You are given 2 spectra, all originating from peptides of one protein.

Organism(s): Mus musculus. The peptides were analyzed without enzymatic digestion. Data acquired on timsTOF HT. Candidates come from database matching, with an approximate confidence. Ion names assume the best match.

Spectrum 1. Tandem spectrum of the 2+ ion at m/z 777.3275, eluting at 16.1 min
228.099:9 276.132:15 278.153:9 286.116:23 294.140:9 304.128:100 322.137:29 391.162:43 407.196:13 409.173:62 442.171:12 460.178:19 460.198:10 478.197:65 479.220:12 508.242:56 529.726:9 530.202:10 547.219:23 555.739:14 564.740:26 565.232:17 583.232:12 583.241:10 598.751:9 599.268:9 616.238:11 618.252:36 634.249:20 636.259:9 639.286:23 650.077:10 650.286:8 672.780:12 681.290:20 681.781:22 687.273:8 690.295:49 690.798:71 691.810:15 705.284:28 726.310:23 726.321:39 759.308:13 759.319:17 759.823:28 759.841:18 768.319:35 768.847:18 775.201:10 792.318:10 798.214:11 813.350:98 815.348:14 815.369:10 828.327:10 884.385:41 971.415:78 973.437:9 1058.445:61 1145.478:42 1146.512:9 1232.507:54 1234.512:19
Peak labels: 278.153 [y2+ +MK], 407.196 [y3+ +E], 508.242 [y4+ +T], 639.286 [y5+ +M], 726.321 [y6+ +S], 813.350 [y7+ +S], 884.385 [y8+ +A], 971.415 [y9+ +S], 1058.445 [y10+ +S], 529.726 [y10++], 1145.478 [y11+ +S], 1232.507 [y12+ +S], 690.295 [y13++ +F], 322.137 [b3+ +SSF], 409.173 [b4+ +S], 583.232 [b6+ +SS], 828.327 [b9+ +SAS], 564.740 [y11-NH3++], 681.290 [y13-H2O++], 681.781 [y13-NH3++], 304.128 [b3-H2O+], 391.162 [b4-H2O+], 478.197 [b5-H2O+], 565.232 [b6-H2O+], 294.140 [a3+], 768.319 [parent-H2O++], 690.798 [y13++ iso1]
Match: SSFSSSSASSMTEMK
Estimated probability: 99%

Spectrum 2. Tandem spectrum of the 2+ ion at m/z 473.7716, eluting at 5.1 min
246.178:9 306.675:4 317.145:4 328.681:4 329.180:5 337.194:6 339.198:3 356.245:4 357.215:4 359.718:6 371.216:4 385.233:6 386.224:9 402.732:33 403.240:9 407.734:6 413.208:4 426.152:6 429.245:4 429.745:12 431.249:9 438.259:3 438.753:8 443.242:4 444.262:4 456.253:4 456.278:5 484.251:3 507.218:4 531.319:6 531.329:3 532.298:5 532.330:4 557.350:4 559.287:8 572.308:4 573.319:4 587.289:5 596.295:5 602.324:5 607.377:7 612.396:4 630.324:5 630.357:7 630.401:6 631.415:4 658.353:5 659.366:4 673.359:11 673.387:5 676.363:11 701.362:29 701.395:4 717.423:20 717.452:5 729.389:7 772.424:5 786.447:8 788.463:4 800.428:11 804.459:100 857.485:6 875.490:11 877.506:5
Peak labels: 246.178 [y2+ +VK], 531.329 [y4+ +RE], 630.401 [y5+ +V], 717.423 [y6+ +S], 804.459 [y7+ +S], 402.732 [y7++], 875.490 [y8+ +A], 438.259 [y8++], 317.145 [b4+], 572.308 [b6+ +VR], 701.362 [b7+ +E], 800.428 [b8+ +V], 357.215 [y3-H2O+], 786.447 [y7-H2O+], 857.485 [y8-H2O+], 429.245 [y8-H2O++], 429.745 [y8-NH3++], 673.359 [a7+]
Match: AASSVREVK
Estimated probability: 99%

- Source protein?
  Titin (Ttn, A2ASS6).